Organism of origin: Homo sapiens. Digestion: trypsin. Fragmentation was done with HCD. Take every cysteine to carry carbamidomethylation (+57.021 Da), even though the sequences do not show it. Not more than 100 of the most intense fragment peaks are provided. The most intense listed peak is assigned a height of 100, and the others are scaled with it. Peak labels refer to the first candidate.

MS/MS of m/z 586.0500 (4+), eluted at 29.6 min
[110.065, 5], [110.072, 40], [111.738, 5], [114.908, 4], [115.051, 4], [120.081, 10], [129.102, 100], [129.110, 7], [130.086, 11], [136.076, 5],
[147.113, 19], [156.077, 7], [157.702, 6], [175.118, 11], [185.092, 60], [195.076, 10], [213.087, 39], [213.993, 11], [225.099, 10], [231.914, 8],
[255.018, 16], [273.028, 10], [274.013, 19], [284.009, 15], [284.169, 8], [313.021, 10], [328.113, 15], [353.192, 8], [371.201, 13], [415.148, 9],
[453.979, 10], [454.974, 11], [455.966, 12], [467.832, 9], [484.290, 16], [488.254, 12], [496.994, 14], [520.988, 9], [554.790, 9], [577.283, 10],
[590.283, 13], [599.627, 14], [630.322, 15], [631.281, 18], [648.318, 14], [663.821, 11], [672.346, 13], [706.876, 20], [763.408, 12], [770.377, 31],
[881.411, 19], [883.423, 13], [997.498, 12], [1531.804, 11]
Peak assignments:
Imm-H: 110.072
y1-H2O: 129.102
y1-NH3: 130.086
y1: 147.113
a2: 185.092
b2-H2O: 195.076
b2: 213.087
int SH: 225.099
y2: 284.169
b3: 328.113
y3-H2O: 353.192
y3: 371.201
b4: 415.148
y4: 484.290
y10-NH3^2+: 554.790
b13-H2O^2+: 663.821
y13^2+: 706.876
y14^2+: 763.408
y7: 770.377
y8-NH3: 881.411
y9: 997.498
Rank 1: DPDSDGTKISTVKVQGNDISHK (0.90)
Modified residues: none; Chemical formula: C97H161N29O38; Theoretical neutral mass: 2340.1557 Da; Error: +6.5 ppm; Bond coverage: 11 of 21; Observed mass: 2340.171 Da